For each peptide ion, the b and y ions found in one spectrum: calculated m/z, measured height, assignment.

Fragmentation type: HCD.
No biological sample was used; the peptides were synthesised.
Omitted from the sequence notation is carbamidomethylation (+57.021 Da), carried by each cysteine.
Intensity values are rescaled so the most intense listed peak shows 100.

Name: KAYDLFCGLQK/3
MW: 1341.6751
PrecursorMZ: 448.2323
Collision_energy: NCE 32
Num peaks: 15
147.1128 16 y1
200.1394 5 b2
275.1714 21 y2
303.1574 15 y5++
363.2027 18 b3
376.6916 4 y6++
388.2554 9 y3
433.2336 6 y7++
445.2769 64 y4
478.2296 58 b4
591.3137 87 b5
605.3076 100 y5
738.3821 14 b6
752.3760 15 y6
955.4342 2 b8

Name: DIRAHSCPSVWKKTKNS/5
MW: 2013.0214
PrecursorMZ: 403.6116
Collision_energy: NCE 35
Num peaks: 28
106.0499 22 y1
193.1133 2 b3++
220.0928 7 y2
229.1183 2 b2
297.1613 35 b5++
297.8398 2 y7+++
313.1485 1 b8+++
340.6774 35 b6++
342.1591 12 b9+++
348.1878 11 y3
353.2163 11 y6++
375.1819 22 b10+++
385.2194 15 b3
420.6927 100 b7++
446.2560 49 y7++
449.2354 15 y4
456.2565 11 b4
469.2191 5 b8++
495.7902 21 y8++
512.7351 13 b9++
539.3062 8 y9++
577.3304 33 y5
587.8326 5 y10++
593.3154 21 b5
680.3475 13 b6
705.4254 24 y6
840.3781 8 b7
891.5047 5 y7

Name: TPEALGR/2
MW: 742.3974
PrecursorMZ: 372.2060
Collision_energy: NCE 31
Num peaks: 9
175.1190 15 y1
199.1077 36 b2
232.1404 16 y2
321.6821 74 y6++
328.1503 3 b3
345.2245 20 y3
416.2616 86 y4
545.3042 100 y5
642.3569 24 y6

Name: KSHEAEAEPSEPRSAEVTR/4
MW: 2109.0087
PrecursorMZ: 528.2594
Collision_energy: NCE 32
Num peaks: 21
175.1190 2 y1
241.6215 1 b4++
277.1401 3 b5++
341.6614 7 b6++
353.1932 1 b3
375.2350 1 y3
377.1799 12 b7++
410.2142 27 y11+++
441.7012 13 b8++
458.2540 28 y8++
482.2358 2 b4
522.7753 3 y9++
553.2729 3 b5
566.2913 16 y10++
614.8177 100 y11++
679.3389 7 y12++
682.3155 4 b6
714.8575 9 y13++
753.3526 7 b7
779.3788 2 y14++
882.3952 4 b8

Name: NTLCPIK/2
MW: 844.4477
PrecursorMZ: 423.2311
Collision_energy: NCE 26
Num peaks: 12
147.1128 46 y1
216.0979 37 b2
259.1438 2 y4++
260.1969 6 y2
315.6858 4 y5++
329.1819 6 b3
357.2496 96 y3
366.2097 6 y6++
489.2126 2 b4
517.2803 92 y4
630.3643 100 y5
731.4120 23 y6

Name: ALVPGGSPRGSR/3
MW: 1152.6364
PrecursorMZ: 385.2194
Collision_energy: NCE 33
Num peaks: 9
175.1190 3 y1
185.1284 24 b2
286.6668 2 y5++
319.1725 2 y3
358.6935 2 y7++
387.2043 24 y8++
435.7307 100 y9++
485.2649 10 y10++
773.4012 1 y8

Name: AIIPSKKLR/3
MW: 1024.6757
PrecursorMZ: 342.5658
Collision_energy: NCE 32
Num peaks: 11
175.1190 6 y1
185.1284 8 b2
272.7001 2 y4++
288.2030 4 y2
316.2161 10 y5++
364.7425 100 y6++
416.2980 14 y3
421.2845 10 y7++
544.3929 17 y4
631.4250 49 y5
728.4777 38 y6

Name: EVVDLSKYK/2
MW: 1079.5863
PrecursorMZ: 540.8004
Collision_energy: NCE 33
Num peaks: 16
147.1128 10 y1
229.1183 43 b2
310.1761 29 y2
319.6972 3 y5++
328.1867 5 b3
377.2107 9 y6++
426.7449 26 y7++
438.2711 12 y3
443.2137 4 b4
476.2791 7 y8++
525.3031 39 y4
638.3872 42 y5
753.4141 99 y6
852.4825 100 y7
934.4880 2 b8
951.5510 3 y8

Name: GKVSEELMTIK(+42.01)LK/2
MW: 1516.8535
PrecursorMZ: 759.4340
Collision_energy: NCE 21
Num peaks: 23
147.1128 18 y1
186.1237 46 b2
260.1969 15 y2
285.1921 26 b3
372.2242 7 b4
430.3024 35 y3
501.2667 24 b5
543.3865 7 y4
630.3093 20 b6
644.4341 36 y5
666.8758 5 y11++
743.3934 28 b7
775.4746 40 y6
874.4339 24 b8
888.5587 42 y7
975.4816 13 b9
1017.6013 44 y8
1088.5657 28 b10
1146.6439 23 y9
1233.6759 100 y10
1258.6711 16 b11
1332.7443 50 y11
1371.7552 19 b12

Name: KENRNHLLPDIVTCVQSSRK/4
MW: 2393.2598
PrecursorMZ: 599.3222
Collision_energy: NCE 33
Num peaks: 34
147.1128 26 y1
239.1426 2 y4++
258.1448 4 b2
303.1719 4 y5++
303.2139 3 y2
352.7061 6 y6++
390.1990 16 b6++
390.2459 8 y3
406.5510 4 b10+++
446.7410 66 b7++
463.9100 9 y12+++
477.2780 40 y4
483.2453 19 y8++
503.2831 81 b8++
510.9511 6 b13+++
532.7795 9 y9++
589.3215 11 y10++
605.3365 79 y5
609.3229 100 b10++
646.8350 6 y11++
665.8649 93 b11++
695.3614 61 y12++
704.4050 37 y6
715.3992 29 b12++
751.9034 12 y13++
756.0622 3 y19+++
765.9230 9 b13++
779.3907 10 b6
845.9383 8 b14++
864.4356 34 y7
892.4748 10 b7
965.4833 52 y8
1005.5588 21 b8
1064.5518 9 y9

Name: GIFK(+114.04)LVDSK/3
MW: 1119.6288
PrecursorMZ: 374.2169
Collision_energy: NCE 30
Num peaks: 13
147.1128 22 y1
171.1128 20 b2
234.1448 100 y2
281.1658 1 y5++
318.1812 3 b3
349.1718 41 y3
402.2347 2 y6++
448.2402 32 y4
475.7689 6 y7++
560.3191 4 b4
561.3243 52 y5
673.4032 1 b5
803.4622 8 y6